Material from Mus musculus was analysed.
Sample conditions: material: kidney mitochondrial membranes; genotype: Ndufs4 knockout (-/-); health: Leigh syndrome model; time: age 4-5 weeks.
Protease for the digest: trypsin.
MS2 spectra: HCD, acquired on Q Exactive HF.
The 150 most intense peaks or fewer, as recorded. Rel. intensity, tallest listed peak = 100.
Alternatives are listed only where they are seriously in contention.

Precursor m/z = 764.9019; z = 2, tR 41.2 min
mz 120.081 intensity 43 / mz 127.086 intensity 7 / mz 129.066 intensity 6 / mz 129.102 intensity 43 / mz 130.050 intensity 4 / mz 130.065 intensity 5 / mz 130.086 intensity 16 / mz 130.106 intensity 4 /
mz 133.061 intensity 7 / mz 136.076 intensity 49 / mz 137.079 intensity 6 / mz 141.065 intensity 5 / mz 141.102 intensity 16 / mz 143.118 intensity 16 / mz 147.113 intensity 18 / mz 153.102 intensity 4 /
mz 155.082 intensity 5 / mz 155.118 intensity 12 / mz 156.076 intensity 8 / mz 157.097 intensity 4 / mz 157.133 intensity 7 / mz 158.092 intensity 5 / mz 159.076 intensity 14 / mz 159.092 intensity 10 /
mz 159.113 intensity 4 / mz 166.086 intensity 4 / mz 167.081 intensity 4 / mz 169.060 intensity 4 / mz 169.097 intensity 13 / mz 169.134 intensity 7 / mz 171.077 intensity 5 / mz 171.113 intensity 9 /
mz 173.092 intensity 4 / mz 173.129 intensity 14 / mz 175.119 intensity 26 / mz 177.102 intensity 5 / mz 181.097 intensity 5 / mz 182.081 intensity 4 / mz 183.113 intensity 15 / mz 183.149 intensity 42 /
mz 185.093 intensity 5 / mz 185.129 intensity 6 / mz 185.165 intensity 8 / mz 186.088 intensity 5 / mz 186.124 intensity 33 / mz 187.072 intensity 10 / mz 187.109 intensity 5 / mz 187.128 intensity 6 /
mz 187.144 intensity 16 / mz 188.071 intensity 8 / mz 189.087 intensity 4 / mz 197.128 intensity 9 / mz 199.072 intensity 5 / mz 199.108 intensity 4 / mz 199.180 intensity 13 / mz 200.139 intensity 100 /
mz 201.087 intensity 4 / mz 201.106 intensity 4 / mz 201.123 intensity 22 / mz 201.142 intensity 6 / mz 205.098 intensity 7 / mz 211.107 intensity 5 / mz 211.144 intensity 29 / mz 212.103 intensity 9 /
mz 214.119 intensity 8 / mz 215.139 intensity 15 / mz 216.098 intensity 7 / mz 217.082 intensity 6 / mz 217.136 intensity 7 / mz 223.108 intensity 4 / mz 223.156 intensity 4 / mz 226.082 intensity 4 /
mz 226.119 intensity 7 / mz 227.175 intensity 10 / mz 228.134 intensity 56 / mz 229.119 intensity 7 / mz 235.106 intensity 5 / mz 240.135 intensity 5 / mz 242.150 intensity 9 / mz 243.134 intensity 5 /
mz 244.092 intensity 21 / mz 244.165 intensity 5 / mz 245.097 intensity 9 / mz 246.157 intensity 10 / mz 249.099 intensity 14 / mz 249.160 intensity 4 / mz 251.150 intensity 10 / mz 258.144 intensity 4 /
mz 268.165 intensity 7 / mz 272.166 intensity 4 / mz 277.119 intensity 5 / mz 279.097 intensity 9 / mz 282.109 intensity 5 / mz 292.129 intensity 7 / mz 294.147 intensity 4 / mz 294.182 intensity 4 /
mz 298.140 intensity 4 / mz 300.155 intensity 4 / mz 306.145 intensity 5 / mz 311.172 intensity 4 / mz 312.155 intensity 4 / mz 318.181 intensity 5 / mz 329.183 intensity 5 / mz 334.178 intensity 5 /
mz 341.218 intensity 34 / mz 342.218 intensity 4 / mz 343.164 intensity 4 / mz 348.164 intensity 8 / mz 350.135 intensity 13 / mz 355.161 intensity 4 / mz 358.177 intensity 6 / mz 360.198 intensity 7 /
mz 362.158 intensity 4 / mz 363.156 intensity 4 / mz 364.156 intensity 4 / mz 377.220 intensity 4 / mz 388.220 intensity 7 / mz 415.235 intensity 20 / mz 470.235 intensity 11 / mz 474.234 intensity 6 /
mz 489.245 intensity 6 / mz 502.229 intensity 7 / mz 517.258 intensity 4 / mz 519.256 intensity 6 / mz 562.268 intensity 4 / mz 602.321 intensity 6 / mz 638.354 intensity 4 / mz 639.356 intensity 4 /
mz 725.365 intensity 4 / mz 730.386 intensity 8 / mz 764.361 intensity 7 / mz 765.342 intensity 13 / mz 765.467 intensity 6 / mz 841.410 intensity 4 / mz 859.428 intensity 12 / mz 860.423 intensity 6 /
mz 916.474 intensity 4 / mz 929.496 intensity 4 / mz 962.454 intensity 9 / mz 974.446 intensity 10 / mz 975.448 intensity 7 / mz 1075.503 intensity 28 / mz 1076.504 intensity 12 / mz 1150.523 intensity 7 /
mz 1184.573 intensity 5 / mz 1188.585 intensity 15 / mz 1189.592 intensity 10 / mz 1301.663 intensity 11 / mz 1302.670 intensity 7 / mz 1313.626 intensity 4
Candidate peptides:
- NILLTN[+0.9840]EQLENAR (prob. 99%)
Precursor error: -0.0 ppm | Intensity explained: 25% | Backbone bonds with an ion: 11 of 12 | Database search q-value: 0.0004 | Protein: Sideroflexin-1 (Sfxn1, Q99JR1) | Taxon: Mus musculus | Measured neutral mass: 1527.789 Da
Peak annotations:
mz,ion
158.092,y1-17
175.119,y1
200.139,a2
211.107,b2-17
228.134,b2
246.157,y2
341.218,b3
360.198,y3
489.245,y4
602.321,y5
730.386,y6
841.410,y7-18
859.428,y7
974.446,y8
975.448,y8 M+1
1075.503,y9
1076.504,y9 M+1
1188.585,y10
1189.592,y10 M+1
1301.663,y11
1302.670,y11 M+1